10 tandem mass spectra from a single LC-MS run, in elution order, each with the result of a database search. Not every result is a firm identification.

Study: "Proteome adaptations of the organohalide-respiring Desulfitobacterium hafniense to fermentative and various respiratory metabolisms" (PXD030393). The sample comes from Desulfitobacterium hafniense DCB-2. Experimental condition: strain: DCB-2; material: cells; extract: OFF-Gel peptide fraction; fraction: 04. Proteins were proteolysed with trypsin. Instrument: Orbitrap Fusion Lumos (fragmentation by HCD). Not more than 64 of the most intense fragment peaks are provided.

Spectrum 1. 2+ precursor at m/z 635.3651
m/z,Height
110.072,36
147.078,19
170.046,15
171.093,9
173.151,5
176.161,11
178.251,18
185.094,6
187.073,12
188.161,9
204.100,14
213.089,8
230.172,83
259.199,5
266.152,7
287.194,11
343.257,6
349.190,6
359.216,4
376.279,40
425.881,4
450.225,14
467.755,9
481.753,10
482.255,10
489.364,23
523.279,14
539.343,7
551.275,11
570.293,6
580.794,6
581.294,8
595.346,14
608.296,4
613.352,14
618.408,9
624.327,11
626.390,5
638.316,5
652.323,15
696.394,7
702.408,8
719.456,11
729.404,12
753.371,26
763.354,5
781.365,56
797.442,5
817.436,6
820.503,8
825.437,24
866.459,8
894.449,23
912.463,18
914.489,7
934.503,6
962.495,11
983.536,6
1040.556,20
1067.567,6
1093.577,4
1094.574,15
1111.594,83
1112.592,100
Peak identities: 376.28 y1 +K[TMT6plex]; 489.36 y2 +L; 618.41 y3 +E; 719.46 y4 +T; 820.50 y5 +T; 983.54 y6 +M[Dioxidation]; 287.19 b1 +[TMT6plex]-G; 450.23 b2 +M[Dioxidation]; 551.28 b3 +T; 652.32 b4 +T; 781.37 b5 +E; 894.45 b6 +L; 763.35 b5-H2O; 259.20 a1; 523.28 a3; 624.33 a4; 753.37 a5; 866.46 a6; 230.17 tag ion
Possible peptides:
1) [TMT6plex]-GM[Dioxidation]TTELK[TMT6plex] - strong
Modified residues: a TMT 6/10/11-plex tag on the N-terminus, dioxidation on M2 and a TMT 6/10/11-plex tag on K7
Matched intensity: 38%
Observed mass: 1268.716 Da
Residues the ladder does not order: none

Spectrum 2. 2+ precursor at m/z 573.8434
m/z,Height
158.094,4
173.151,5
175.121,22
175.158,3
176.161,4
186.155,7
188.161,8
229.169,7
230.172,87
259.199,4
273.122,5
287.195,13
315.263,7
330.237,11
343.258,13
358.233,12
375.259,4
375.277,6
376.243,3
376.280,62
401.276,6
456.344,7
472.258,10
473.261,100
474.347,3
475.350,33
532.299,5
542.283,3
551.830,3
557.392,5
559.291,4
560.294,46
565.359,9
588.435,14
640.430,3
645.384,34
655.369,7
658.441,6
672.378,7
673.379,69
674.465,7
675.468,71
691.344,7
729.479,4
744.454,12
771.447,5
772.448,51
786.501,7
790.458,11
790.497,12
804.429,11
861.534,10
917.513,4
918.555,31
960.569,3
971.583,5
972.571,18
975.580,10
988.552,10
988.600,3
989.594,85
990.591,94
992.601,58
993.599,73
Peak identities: 175.12 y1 +R; 691.34 y7; 804.43 y8 +I; 343.26 b1 +[TMT6plex]-L; 456.34 b2 +I; 557.39 b3 +T; 658.44 b4 +T; 729.48 b5 +A; 786.50 b6 +G; 972.57 b8 +AD; 158.09 y1-NH3; 273.12 y2-NH3; 640.43 b4-H2O; 315.26 a1; 230.17 tag ion
Possible peptides:
1) [TMT6plex]-LITTAGADR - strong
Modified residues: a TMT 6/10/11-plex tag on the N-terminus
Matched intensity: 16%
Observed mass: 1145.672 Da
Residues the ladder does not order: A7-D8

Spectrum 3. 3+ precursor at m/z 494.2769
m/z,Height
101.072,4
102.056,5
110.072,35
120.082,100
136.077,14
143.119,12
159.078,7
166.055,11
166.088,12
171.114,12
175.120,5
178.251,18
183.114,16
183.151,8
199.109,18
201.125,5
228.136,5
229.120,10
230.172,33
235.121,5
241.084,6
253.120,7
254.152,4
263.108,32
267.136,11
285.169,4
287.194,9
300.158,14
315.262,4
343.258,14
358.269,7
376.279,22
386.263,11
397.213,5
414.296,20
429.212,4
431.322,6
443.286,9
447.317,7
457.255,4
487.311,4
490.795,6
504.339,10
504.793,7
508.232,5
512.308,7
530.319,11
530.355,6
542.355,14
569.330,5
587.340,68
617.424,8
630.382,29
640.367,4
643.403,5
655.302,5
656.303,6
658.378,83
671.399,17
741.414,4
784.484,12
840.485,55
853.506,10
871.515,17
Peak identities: 166.06 y1 +M[Oxidation]; 263.11 y2 +P; 343.26 b1 +[TMT6plex]-L; 414.30 b2 +A; 542.36 b3 +Q; 671.40 b4 +E; 784.48 b5 +L; 871.52 b6 +S; 504.79 b7^2 +H; 199.11 y2-CH4SO; 853.51 b6-H2O; 315.26 a1; 643.40 a4; 101.07 imm Q; 102.06 imm E; 110.07 imm H; 230.17 tag ion
Possible peptides:
1) [TMT6plex]-LAQELSHPIPM[Oxidation] - very strong
Modified residues: a TMT 6/10/11-plex tag on the N-terminus and oxidation on M11
Matched intensity: 28%
Observed mass: 1479.809 Da
Residues the ladder does not order: P8-I9

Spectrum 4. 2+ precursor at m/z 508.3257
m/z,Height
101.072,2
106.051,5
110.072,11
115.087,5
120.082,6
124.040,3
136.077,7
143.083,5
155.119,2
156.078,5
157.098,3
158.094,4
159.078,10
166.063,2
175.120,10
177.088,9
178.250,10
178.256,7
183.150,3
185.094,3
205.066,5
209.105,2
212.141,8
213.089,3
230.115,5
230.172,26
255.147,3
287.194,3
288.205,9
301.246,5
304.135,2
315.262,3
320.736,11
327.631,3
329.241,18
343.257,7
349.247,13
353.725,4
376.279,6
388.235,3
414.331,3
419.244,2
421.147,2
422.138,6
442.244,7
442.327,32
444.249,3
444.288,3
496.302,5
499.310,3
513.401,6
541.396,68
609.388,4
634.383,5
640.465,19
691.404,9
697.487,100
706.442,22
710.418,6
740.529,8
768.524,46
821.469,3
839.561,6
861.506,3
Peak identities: 106.05 y1 +S; 177.09 y2 +A; 329.24 b1 +[TMT6plex]-V; 442.33 b2 +I; 541.40 b3 +V; 640.47 b4 +V; 697.49 b5 +G; 768.52 b6 +A; 839.56 b7 +A; 159.08 y2-H2O; 230.12 y3-H2O; 301.25 a1; 414.33 a2; 513.40 a3; 740.53 a6; 115.09 int(AA-CO); 143.08 int(AA); 157.10 int(VG); 230.17 tag ion
Possible peptides:
1) [TMT6plex]-VIVVGAAAS - very strong
Modified residues: a TMT 6/10/11-plex tag on the N-terminus
Matched intensity: 61%
Observed mass: 1014.637 Da
Residues the ladder does not order: none

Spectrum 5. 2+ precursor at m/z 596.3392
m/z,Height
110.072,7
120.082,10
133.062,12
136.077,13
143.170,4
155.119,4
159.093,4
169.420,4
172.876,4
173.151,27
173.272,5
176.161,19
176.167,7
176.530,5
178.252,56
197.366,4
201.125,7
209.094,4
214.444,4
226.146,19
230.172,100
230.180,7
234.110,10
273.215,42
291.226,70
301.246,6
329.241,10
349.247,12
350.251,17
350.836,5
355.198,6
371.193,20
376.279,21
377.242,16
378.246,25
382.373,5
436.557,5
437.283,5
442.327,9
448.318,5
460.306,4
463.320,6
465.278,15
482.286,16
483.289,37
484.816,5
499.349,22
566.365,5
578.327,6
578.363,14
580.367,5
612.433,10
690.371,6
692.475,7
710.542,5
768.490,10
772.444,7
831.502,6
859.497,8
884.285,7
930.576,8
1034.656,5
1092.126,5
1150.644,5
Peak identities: 133.06 y1 +N; 234.11 y2 +T; 329.24 b1 +[TMT6plex]-V; 442.33 b2 +L; 499.35 b3 +G; 612.43 b4 +I; 859.50 b6 +SC[Carbamidomethyl]; 301.25 a1; 831.50 a6; 230.17 tag ion
Possible peptides:
1) [TMT6plex]-VLGISC[Carbamidomethyl]VTN - strong
Modified residues: a TMT 6/10/11-plex tag on the N-terminus and carbamidomethylation on C6
Matched intensity: 23%
Observed mass: 1190.664 Da
Residues the ladder does not order: S5-C6

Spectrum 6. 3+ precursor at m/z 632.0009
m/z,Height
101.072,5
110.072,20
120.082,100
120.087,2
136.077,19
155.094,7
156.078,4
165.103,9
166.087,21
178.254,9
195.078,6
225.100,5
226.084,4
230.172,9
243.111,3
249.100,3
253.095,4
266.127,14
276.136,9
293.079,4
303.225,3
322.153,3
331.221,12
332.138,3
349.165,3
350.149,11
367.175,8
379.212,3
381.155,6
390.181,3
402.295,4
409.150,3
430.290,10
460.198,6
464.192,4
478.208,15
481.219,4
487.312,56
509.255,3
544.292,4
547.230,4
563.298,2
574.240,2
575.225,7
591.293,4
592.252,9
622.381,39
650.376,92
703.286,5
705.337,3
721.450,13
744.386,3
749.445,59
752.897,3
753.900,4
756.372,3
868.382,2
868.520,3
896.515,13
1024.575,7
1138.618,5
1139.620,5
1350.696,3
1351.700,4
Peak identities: 166.09 y1 +F; 544.29 y4 +HQI; 756.37 y6 +PD; 331.22 b1 +[TMT6plex]-T; 430.29 b2 +V; 487.31 b3 +G; 650.38 b4 +Y; 749.45 b5 +V; 896.52 b6 +F; 1024.58 b7 +Q; 1138.62 b8 +N; 1350.70 b10 +PD; 744.39 b11^2 +H; 303.23 a1; 402.30 a2; 622.38 a4; 721.45 a5; 868.52 a6; 225.10 int(DH-CO); 243.11 int(QN); 253.10 int(DH); 266.13 int(HQ); 276.14 int(FQ); 350.15 int(PDH); 379.21 int(HQI); 381.16 int(DHQ); 390.18 int(FQN); 464.19 int(NPDH); 478.21 int(PDHQ); 591.29 int(PDHQI); 101.07 imm Q; 110.07 imm H; 120.08 imm F; 136.08 imm Y; 230.17 tag ion; 1139.62 b8 13C; 1351.70 b10 13C
Possible peptides:
1) [TMT6plex]-TVGYVFQNPDHQIF - very strong
Modified residues: a TMT 6/10/11-plex tag on the N-terminus
Matched intensity: 83%
Observed mass: 1892.981 Da
Residues the ladder does not order: P9-D10, Q12-I13

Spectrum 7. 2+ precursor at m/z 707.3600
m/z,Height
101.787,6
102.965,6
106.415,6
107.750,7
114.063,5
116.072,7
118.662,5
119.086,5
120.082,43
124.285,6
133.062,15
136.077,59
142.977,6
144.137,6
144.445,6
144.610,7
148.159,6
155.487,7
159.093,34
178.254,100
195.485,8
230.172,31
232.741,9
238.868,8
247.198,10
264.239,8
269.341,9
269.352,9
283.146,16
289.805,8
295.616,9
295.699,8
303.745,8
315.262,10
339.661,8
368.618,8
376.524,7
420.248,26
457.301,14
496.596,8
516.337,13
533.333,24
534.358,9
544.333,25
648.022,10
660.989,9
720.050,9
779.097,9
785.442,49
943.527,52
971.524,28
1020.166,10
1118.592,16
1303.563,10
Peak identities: 133.06 y1 +N; 457.30 b2 +[TMT6plex]-IN; 544.33 b3 +S; 785.44 b6 +PSG; 971.52 b7 +W; 1118.59 b8 +F; 315.26 a1; 516.34 a3; 943.53 a7; 120.08 imm F; 136.08 imm Y; 159.09 imm W; 230.17 tag ion
Possible peptides:
1) [TMT6plex]-INSPSGWFYN - very strong
Modified residues: a TMT 6/10/11-plex tag on the N-terminus
Matched intensity: 47%
Observed mass: 1412.705 Da
Residues the ladder does not order: I1-N2, P4-G6

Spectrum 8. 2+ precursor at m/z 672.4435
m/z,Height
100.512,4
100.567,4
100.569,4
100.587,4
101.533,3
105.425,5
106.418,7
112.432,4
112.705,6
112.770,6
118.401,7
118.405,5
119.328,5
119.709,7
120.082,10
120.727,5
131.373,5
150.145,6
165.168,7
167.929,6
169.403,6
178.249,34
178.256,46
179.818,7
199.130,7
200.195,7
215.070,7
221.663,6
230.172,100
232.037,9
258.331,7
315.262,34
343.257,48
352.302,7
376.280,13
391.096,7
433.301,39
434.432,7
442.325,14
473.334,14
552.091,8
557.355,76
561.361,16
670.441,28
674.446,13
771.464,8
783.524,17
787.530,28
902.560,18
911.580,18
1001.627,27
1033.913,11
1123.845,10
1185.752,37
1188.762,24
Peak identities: 376.28 y1 +K[TMT6plex]; 433.30 y2 +G; 561.36 y3 +Q; 674.45 y4 +L; 787.53 y5 +L; 902.56 y6 +D; 1001.63 y7 +V; 343.26 b1 +[TMT6plex]-L; 442.33 b2 +V; 557.36 b3 +D; 670.44 b4 +L; 783.52 b5 +L; 911.58 b6 +Q; 315.26 a1; 230.17 tag ion
Possible peptides:
1) [TMT6plex]-LVDLLQGK[TMT6plex] - very strong
Modified residues: a TMT 6/10/11-plex tag on the N-terminus and a TMT 6/10/11-plex tag on K8
Matched intensity: 56%
Observed mass: 1342.872 Da
Residues the ladder does not order: none

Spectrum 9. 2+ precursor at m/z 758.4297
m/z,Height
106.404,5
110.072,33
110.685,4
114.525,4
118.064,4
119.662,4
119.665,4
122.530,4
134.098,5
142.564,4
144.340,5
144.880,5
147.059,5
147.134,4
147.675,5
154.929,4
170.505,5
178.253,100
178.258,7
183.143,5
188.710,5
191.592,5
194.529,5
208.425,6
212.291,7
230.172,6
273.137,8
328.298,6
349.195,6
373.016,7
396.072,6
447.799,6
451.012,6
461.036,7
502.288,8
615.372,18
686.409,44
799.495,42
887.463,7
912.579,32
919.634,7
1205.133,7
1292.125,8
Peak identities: 502.29 b3 +[TMT6plex]-SAN; 615.37 b4 +I; 686.41 b5 +A; 799.50 b6 +L; 912.58 b7 +L; 110.07 imm H; 230.17 tag ion
Possible peptides:
1) [TMT6plex]-SANIALLHYLDG - weak
Observed mass: 1514.845 Da

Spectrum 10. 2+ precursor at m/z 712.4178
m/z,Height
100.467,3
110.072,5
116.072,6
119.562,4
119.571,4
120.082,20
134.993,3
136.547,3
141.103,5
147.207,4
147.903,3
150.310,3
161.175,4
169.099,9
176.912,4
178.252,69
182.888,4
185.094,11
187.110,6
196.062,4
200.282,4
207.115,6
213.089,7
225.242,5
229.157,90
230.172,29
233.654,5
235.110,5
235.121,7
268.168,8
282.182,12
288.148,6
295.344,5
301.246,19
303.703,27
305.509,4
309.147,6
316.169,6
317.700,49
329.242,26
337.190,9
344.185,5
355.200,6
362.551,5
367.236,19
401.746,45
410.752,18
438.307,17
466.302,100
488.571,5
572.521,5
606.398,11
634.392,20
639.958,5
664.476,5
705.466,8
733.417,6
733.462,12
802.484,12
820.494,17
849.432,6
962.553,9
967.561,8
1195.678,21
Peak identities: 229.16 y2 +PL; 344.19 y3 +D; 329.24 b1 +[TMT6plex]-V; 466.30 b2 +H; 634.39 b4 +PA; 733.46 b5 +V; 367.24 b5^2; 820.49 b6 +S; 410.75 b6^2; 967.56 b7 +F; 1195.68 b9 +LD; 802.48 b6-H2O; 401.75 b6-H2O^2; 301.25 a1; 438.31 a2; 606.40 a4; 705.47 a5; 141.10 int(PA-CO); 169.10 int(PA); 185.09 int(DP-CO); 187.11 int(VS); 207.12 int(SF-CO); 213.09 int(DP); 235.11 int(SF); 235.12 int(HP); 268.17 int(PAV); 355.20 int(PAVS); 110.07 imm H; 120.08 imm F; 230.17 tag ion
Possible peptides:
1) [TMT6plex]-VHPAVSFLDPL - very strong
Modified residues: a TMT 6/10/11-plex tag on the N-terminus
Matched intensity: 66%
Observed mass: 1422.821 Da
Residues the ladder does not order: P3-A4, P10-L11